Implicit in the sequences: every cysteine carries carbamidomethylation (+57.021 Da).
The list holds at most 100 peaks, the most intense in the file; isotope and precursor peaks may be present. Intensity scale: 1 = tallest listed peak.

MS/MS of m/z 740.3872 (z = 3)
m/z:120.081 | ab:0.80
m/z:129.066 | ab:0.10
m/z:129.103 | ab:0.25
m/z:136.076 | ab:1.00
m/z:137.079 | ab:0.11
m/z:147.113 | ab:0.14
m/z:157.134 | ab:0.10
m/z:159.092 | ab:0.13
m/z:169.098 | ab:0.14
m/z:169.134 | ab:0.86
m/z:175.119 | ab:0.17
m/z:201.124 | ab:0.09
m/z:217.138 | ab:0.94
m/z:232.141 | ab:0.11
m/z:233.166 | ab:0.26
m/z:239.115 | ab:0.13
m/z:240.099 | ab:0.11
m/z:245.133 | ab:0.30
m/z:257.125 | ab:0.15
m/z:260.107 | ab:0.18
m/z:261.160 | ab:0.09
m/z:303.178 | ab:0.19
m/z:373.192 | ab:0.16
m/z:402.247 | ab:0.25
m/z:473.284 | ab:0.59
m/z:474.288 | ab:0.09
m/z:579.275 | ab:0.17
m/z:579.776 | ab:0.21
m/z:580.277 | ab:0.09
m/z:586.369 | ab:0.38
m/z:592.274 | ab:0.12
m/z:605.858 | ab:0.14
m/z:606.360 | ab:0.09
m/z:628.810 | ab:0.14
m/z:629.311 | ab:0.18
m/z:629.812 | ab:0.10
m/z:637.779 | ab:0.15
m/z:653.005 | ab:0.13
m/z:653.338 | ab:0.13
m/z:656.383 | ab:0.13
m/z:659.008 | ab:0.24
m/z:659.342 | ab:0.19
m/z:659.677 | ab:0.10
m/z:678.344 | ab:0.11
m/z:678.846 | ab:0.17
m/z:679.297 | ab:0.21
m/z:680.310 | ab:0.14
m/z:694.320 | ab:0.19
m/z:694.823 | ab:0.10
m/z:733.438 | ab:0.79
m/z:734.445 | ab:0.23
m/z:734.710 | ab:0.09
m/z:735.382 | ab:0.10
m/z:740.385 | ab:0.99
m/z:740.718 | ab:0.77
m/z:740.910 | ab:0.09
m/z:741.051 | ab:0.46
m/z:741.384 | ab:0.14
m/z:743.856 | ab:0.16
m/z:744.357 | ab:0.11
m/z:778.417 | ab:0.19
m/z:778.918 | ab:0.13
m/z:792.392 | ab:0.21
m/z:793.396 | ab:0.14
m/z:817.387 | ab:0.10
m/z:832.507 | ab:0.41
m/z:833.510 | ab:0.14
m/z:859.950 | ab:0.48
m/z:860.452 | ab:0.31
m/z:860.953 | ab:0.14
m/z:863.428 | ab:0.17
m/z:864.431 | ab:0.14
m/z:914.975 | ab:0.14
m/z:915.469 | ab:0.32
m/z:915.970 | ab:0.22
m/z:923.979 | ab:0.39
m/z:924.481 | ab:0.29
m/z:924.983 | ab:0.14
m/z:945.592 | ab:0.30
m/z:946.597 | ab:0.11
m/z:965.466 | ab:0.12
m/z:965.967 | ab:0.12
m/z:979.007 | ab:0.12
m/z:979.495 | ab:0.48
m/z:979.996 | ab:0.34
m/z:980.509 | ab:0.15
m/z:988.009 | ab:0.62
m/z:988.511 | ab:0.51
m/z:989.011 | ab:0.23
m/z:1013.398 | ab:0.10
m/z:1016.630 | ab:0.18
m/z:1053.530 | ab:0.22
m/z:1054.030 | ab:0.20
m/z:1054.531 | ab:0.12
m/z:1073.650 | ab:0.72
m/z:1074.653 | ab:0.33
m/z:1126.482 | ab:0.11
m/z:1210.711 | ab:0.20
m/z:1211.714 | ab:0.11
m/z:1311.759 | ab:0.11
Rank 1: IMQQYEDTHGALVFIAVAGR, 99%
PTMs: none; Elemental formula: C99H155N27O29S; Theoretical neutral mass: 2218.1205 Da; Share of listed intensity explained: 79%; Cleavages seen: 18 of 19; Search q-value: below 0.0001; Precursor neutral mass: 2218.140 Da; Residues the ladder does not order: E6-D7
Assigned peaks: 136.076 is imm. Y | 740.385 is p^3+ | 217.138 is a2 | 120.081 is imm. F | 733.438 is y7 | 740.718 is p^3+ M+1 | 1073.650 is y11 | 988.009 is y18^2+ | 473.284 is y5 | 988.511 is y18^2+ M+1 | 859.950 is y16^2+ | 979.495 is y18-17^2+ | 741.051 is p^3+ M+2 | 832.507 is y8 | 923.979 is y17^2+ | 586.369 is y6 | 979.996 is y18-17^2+ M+1 | 1074.653 is y11 M+1 | 915.469 is y17-17^2+ | 860.452 is y16^2+ M+1 | 245.133 is b2 | 945.592 is y9 | 924.481 is y17^2+ M+1 | 233.166 is internal FI-28 | 402.247 is y4 | 659.008 is y18^3+ | 989.011 is y18^2+ M+2 | 734.445 is y7 M+1 | 1053.530 is y19^2+ | 915.970 is y17-17^2+ M+1 | 1054.030 is y19^2+ M+1 | 1210.711 is y12 | 694.320 is b12^2+ | 659.342 is y18^3+ M+1 | 303.178 is y3 | 778.417 is y15^2+ | 1016.630 is y10 | 260.107 is internal MQ | 175.119 is y1 | 743.856 is b13^2+ | 373.192 is b3 | 257.125 is internal QQ | 637.779 is b11^2+ | 860.953 is y16^2+ M+2 | 741.384 is p^3+ M+3 | 924.983 is y17^2+ M+2 | 914.975 is y17-18^2+ | 833.510 is y8 M+1 | 605.858 is y12^2+ | 239.115 is internal TH | 656.383 is y13^2+ | 778.918 is y15^2+ M+1 | 979.007 is y18-18^2+ | 1054.531 is y19^2+ M+2 | 946.597 is y9 M+1 | 232.141 is y2 | 137.079 is imm. Y M+1 | 1211.714 is y12 M+1 | 744.357 is b13^2+ M+1 | 1311.759 is y13 | 659.677 is y18^3+ M+2 | 817.387 is b14^2+ | 694.823 is b12^2+ M+1 | 129.066 is internal GA | 261.160 is internal FI | 734.710 is p-17^3+ | 606.360 is y12^2+ M+1 | 474.288 is y5 M+1

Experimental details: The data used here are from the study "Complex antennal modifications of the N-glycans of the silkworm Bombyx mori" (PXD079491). Organism(s): Bombyx mori. Conditions of this sample: extract: HILIC glycopeptide enrichment, trypsin in-solution digest. Protease: trypsin. Fragmentation: HCD; instrument: Q Exactive HF.